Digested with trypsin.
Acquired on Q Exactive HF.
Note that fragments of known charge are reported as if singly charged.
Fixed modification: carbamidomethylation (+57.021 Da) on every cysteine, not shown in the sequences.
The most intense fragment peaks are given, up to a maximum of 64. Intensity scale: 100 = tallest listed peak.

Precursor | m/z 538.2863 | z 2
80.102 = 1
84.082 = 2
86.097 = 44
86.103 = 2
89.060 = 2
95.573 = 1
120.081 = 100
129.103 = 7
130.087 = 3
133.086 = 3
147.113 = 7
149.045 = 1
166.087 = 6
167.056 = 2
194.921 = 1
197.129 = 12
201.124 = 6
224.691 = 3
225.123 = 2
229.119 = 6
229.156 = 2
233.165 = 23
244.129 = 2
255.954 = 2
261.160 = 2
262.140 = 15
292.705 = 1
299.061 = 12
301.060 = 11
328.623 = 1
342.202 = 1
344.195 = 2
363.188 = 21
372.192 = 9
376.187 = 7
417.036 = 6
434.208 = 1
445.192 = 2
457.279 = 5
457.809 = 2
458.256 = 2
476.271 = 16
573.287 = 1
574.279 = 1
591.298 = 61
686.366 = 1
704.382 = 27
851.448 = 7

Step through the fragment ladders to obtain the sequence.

The precursor at m/z 538.2863, charge 2+, has a neutral mass of 1074.558 Da.

With water plus a proton (19.018) as the starting point, the y ladder from the C-terminus reads:
y1 147.113: +128.095 = K
y2 262.140: +115.027 = D
y3 363.188: +101.048 = T
y4 476.271: +113.083 = L/I
y5 591.298: +115.027 = D
y6 704.382: +113.084 = L/I
y7 851.448: +147.066 = F
From: last y ion; to: whole peptide (MH+); difference: 224.12 = a stretch that the mass alone does not identify

b ladder as read from the N-terminus, with a proton (1.007) as the base:
b 225.123: +224.116 = a stretch that the mass alone does not identify
b 372.192: +147.069 = F

What the steps support is <224.116>FLDLTDK; they leave the rest open. Leu and Ile weigh the same, so both are written L.

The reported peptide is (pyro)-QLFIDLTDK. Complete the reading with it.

224.116 = (pyro)-QL (calculated 224.116)
Calculated mass 1074.560 Da; observed 1074.558 Da.

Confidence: 99%
Labelled peaks: imm. F = 120.081, y5+ = 591.298, imm. L/I = 86.097, y6+ = 704.382, int(LF-CO) = 233.165, y3+ = 363.188, y4+ = 476.271, y2+ = 262.140, a2+ = 197.129, b3+ = 372.192, y1-H2O+ = 129.103, y1+ = 147.113, int(FID) = 376.187, y7+ = 851.448, int(ID) = 229.119, int(ID-CO) = 201.124, y1-NH3+ = 130.087, int(LF) = 261.160, b2+ = 225.123, y4-H2O+ = 458.256, int(DLTD) = 445.192, imm. K-NH3 = 84.082, a3+ = 344.195, y2-H2O+ = 244.129, y5-H2O+ = 573.287, y6-H2O+ = 686.366, int(IDL) = 342.202